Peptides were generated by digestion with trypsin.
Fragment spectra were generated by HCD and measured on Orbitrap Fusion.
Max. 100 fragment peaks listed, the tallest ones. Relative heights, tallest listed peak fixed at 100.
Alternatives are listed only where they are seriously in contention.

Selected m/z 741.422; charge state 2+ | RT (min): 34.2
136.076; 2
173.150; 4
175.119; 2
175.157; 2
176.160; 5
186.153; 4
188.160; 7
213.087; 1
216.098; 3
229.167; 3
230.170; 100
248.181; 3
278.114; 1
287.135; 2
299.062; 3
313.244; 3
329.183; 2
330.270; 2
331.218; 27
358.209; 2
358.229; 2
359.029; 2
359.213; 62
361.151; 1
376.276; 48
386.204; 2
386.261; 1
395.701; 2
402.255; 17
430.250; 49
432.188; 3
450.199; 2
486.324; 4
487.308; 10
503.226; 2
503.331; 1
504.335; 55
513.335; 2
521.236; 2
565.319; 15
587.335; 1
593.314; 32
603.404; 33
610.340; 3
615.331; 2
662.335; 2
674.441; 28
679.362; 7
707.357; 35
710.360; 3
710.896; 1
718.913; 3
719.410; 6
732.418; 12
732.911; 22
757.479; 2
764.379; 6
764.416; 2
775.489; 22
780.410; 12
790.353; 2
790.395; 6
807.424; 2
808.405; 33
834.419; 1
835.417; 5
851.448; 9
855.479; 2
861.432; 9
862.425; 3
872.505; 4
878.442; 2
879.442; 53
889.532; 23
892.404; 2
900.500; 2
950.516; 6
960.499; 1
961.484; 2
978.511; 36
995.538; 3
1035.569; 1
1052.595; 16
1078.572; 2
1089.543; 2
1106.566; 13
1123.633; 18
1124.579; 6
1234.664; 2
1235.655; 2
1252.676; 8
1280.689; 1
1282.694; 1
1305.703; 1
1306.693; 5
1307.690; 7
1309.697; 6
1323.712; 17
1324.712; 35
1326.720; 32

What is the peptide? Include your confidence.
1) [TMT6plex]-EAYNTAVQK[TMT6plex] (secure)

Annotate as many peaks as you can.
| m/z | ion |
|---|---|
| 230.170 | cleaved tag |
| 359.213 | b1 |
| 504.335 | y2 |
| 879.442 | b6 |
| 430.250 | b2 |
| 376.276 | y1 |
| 978.511 | b7 |
| 707.357 | b4 |
| 603.404 | y3 |
| 808.405 | b5 |
| 593.314 | b3 |
| 674.441 | y4 |
| 331.218 | a1 |
| 889.532 | y6 |
| 775.489 | y5 |
| 732.911 | prec-NH3++ |
| 1123.633 | y8 |
| 402.255 | a2 |
| 1052.595 | y7 |
| 565.319 | a3 |
| 1106.566 | b8 |
| 780.410 | a5 |
| 732.418 | prec-H2O++ |
| 487.308 | y2-NH3 |
| 851.448 | a6 |
| 861.432 | b6-H2O |
| 679.362 | a4 |
| 790.395 | b5-H2O |
| 950.516 | a7 |
| 872.505 | y6-NH3 |
| 486.324 | y2-H2O |
| 216.098 | internal-NT |
| 1078.572 | a8 |
| 287.135 | internal-NTA |
| 450.199 | internal-AYNT |
| 136.076 | Y immonium |
| 961.484 | b7-NH3 |
| 757.479 | y5-H2O |
| 1089.543 | b8-NH3 |
| 386.204 | internal-NTAV |
| 278.114 | internal-YN |
| 960.499 | b7-H2O |
| 1035.569 | y7-NH3 |

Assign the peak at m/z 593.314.
m/z 593.314 is identified as b3, representing the first 3 residues (EAY), charge 1+.

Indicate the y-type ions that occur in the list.
y1, y2, y3, y4, y5, y6, y7 and y8.

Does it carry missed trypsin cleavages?
Missed cleavages: none.

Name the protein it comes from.
Membrane-associated protein Hem (Hem, P55162), residues 321 to 329.